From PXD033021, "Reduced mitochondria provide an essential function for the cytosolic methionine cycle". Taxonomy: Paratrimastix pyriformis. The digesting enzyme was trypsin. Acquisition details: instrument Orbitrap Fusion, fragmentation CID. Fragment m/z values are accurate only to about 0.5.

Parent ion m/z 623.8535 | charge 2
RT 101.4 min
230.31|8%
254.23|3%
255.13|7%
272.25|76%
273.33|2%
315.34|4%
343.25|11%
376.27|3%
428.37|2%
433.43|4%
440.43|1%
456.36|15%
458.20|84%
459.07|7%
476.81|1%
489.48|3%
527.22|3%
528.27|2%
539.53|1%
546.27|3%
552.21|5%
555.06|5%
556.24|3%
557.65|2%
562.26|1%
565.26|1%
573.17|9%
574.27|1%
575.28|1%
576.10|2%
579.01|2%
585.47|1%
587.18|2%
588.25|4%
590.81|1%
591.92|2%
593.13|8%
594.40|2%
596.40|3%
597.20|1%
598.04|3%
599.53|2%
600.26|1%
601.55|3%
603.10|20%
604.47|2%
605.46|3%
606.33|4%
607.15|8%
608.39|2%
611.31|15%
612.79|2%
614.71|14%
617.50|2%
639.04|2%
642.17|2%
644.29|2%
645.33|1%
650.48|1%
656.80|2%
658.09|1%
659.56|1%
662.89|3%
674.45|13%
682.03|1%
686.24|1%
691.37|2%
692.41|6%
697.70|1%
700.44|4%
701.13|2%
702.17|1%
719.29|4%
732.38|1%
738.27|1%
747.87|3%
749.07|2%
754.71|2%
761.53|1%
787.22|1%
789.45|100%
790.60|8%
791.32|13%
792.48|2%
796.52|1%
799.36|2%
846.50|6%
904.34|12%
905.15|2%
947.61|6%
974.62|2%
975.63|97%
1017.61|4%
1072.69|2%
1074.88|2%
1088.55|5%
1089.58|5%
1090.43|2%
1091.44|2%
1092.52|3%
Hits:
- [+229.1629]-LIFAN[+0.9840]GEPR: 99%
PTMs: a TMT 6/10/11-plex tag on the N-terminus and deamidation on N5
Bond coverage: 7 of 8
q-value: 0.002
Precursor neutral mass: 1245.692 Da
Order taken from the database: P8-R9
Fragment matches: y_2-H2O at 254.23; y_2-NH3 at 255.13; y_2 at 272.25; a_1 at 315.34; b_1 at 343.25; a_2 at 428.37; b_2 at 456.36; y_4 at 458.20; y_4 isotope at 459.07; y_5 at 573.17; y_5 isotope at 574.27; precursor-H2O^2+ at 614.71; y_6 at 644.29; b_4 at 674.45; b_5 at 789.45; b_5 isotope at 790.60; y_7 at 791.32; y_7 isotope at 792.48; b_6 at 846.50; y_8 at 904.34; y_8 isotope at 905.15; b_7 at 975.63